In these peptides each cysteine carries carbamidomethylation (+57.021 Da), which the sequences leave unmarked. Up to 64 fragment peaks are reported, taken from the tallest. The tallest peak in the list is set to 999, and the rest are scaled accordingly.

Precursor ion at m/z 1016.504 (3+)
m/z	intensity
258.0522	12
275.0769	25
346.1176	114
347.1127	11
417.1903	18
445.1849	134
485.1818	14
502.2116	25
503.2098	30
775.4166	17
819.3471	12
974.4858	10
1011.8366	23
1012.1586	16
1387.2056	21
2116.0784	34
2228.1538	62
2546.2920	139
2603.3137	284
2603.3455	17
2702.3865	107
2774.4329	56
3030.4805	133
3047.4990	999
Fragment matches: precursor = 3047.4990; y_25 = 2603.3137; y_24 = 2546.2920; b_4 = 445.1849; b_3 = 346.1176; y_26 = 2702.3865; y_20 = 2116.0784; b_2 = 275.0769; b_5 = 502.2116; y_27²⁺ = 1387.2056; a_4 = 417.1903; y_8 = 775.4166; b_5-NH3 = 485.1818; b_8 = 819.3471; b_2-NH3 = 258.0522
Sequences that fit: {"CNAVGPGYIETALLKDNLNNDAMNAVAAK": "probable"}
PTMs: only the fixed ones
Intensity explained: 84%
Cleavages seen: 7 of 28
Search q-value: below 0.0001
Protein's organism: Flavobacterium johnsoniae
Measured neutral mass: 3046.490 Da
Order not shown by the fragments: C1-N2, P6-Y8, E10-D21, A22-K29

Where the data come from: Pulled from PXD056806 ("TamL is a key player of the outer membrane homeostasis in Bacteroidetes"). Organism of origin: Flavobacterium johnsoniae. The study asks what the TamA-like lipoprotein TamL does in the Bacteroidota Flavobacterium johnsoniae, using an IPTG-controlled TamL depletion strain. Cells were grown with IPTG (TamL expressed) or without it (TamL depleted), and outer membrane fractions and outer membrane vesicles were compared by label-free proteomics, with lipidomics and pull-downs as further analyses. The sample: medium: CYE medium. The proteins underwent trypsin digestion. MS/MS acquired on timsTOF Pro.